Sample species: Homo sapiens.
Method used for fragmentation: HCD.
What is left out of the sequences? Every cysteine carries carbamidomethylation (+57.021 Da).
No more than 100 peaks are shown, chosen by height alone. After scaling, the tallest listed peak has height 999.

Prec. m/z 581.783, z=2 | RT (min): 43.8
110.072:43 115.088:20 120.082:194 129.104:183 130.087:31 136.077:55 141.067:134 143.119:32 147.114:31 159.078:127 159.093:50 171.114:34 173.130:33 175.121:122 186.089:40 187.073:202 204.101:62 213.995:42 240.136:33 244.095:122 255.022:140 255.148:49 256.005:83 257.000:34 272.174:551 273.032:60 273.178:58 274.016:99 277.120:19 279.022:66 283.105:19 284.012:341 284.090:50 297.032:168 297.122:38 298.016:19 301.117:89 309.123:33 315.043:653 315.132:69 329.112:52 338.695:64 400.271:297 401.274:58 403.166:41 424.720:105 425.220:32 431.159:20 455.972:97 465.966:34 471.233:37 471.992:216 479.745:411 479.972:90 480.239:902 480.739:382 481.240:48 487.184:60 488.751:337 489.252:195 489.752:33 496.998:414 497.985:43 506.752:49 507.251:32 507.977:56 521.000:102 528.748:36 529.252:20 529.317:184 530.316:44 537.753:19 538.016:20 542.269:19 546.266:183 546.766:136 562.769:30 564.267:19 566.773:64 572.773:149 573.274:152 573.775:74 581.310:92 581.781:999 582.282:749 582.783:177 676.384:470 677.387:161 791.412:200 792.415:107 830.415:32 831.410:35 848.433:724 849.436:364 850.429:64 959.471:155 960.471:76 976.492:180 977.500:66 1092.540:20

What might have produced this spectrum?
  ADQGDFEKPR	firm

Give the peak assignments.
120.082: imm(F)
159.078: a2
175.121: y1
186.089: int QG
187.073: b2
244.095: int DQ
255.148: y2-NH3
272.174: y2
273.178: y2 isotope
277.120: int FE
297.122: b3-H2O
301.117: int DQG
315.132: b3
338.695: y5++
400.271: y3
401.274: y3 isotope
424.720: y7++
425.220: y7++ isotope
479.745: y8-H2O++
480.239: y8-NH3++
480.739: y8-NH3++ isotope
481.240: y8-NH3++ 2nd isotope
487.184: b5
488.751: y8++
489.252: y8++ isotope
489.752: y8++ 2nd isotope
529.317: y4
530.316: y4 isotope
537.753: y9-NH3++
546.266: y9++
546.766: y9++ isotope
572.773: precursor-H2O++
573.274: precursor-NH3++
573.775: precursor-NH3++ isotope
581.781: precursor++
582.282: precursor++ isotope
582.783: precursor++ 2nd isotope
676.384: y5
677.387: y5 isotope
791.412: y6
792.415: y6 isotope
831.410: y7-NH3
848.433: y7
849.436: y7 isotope
959.471: y8-NH3
960.471: y8-NH3 isotope
976.492: y8
977.500: y8 isotope

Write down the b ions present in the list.
b2, b3 and b5.

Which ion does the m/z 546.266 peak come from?
That's y9++ at m/z 546.266, in other words the last 9 residues (DQGDFEKPR), charge 2+.

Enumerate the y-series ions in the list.
y1, y2, y3, y4, y5, y6, y7, y8 and y9.

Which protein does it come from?
Epidermal growth factor receptor kinase substrate 8 (EPS8, Q12929), residues 241 to 250.